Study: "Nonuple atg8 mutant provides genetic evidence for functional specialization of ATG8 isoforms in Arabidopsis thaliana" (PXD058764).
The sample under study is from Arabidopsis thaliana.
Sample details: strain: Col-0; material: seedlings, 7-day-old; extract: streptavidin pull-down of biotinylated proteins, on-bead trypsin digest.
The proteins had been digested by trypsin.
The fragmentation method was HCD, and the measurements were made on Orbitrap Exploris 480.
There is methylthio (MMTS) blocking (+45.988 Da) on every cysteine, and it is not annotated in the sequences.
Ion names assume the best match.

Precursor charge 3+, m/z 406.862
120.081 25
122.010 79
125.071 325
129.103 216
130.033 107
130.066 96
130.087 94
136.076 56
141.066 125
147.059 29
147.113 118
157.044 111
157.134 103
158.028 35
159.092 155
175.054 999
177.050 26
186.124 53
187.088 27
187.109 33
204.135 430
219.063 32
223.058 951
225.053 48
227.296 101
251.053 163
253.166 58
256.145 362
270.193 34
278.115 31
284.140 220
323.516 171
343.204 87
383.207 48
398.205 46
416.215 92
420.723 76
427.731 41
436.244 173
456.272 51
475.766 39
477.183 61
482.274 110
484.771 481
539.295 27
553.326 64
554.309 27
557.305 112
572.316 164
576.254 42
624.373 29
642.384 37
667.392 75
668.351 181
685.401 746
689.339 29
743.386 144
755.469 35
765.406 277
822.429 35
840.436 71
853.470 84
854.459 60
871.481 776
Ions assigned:
y1 +K: 147.11
y2 +G: 204.14
y4 +PD: 416.22
y5 +R: 572.32
y6 +L: 685.40
y6++: 343.20
y7 +W: 871.48
y7++: 436.24
y8++ +P: 484.77
y8+++: 323.52
b2 +TC: 251.05
y1-H2O: 129.10
y1-NH3: 130.09
y2-H2O: 186.12
y2-NH3: 187.11
y4-H2O: 398.21
y5-H2O: 554.31
y6-H2O: 667.39
y7-H2O: 853.47
y7-NH3: 854.46
y7-NH3++: 427.73
y8-H2O++: 475.77
a2: 223.06
internal PW-CO: 256.15
internal LR: 270.19
internal PW: 284.14
internal WLR: 456.27
internal LRPD: 482.27
internal PWLR: 553.33
internal PWLRPD: 765.41
immonium W: 159.09
Best candidate: TCPWLRPDGK - 0.99
Modifications: only the fixed ones; Calculated monoisotopic mass: 1217.5685 Da; Intensity explained: 66%; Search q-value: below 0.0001; Measured neutral mass: 1217.564 Da; Order not fixed by the main ion series: T1-C2, P7-D8